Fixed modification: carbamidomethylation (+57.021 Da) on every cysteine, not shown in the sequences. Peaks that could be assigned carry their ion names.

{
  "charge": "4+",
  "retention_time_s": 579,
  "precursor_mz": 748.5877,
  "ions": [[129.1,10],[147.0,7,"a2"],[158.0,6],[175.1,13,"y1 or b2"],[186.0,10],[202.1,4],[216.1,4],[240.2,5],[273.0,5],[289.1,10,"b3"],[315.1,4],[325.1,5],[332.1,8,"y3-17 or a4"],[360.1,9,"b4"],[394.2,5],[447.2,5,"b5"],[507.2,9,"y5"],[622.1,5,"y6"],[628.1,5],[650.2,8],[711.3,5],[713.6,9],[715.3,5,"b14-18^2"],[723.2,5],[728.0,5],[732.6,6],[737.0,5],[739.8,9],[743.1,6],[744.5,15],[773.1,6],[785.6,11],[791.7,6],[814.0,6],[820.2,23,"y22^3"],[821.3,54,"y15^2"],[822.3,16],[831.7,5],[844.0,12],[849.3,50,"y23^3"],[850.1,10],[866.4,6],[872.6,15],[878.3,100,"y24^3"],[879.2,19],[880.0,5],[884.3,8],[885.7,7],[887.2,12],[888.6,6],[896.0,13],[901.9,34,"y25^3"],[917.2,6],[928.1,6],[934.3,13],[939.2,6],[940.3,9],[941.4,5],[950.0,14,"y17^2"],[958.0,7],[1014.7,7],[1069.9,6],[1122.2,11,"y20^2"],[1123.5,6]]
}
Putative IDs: {"SSNASSSQSQEEKPTSQLNNHQDASSSR": "99%"}
PTMs: none
Calculated mass: 2990.3198 Da
Share of listed intensity explained: 49%
Backbone bonds with an ion: 9 of 27
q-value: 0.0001
Protein: CIN85 and CD2AP related, isoform J (cindr, A0A0B4KI34)
Species: Drosophila melanogaster
Observed mass: 2990.322 Da
Residues whose order the peaks leave open: S1-N3, S7-Q8, S9-E11, E12-K13, P14-Q22, A24-R28

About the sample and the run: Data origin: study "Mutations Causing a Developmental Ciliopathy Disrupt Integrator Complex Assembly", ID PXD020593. Species in the dataset: Drosophila melanogaster and Homo sapiens. Experimental condition: strain: S2. The digestion used trypsin. Mass spectrometer: Orbitrap Fusion. MS2 resolution: low (0.5 m/z tolerance).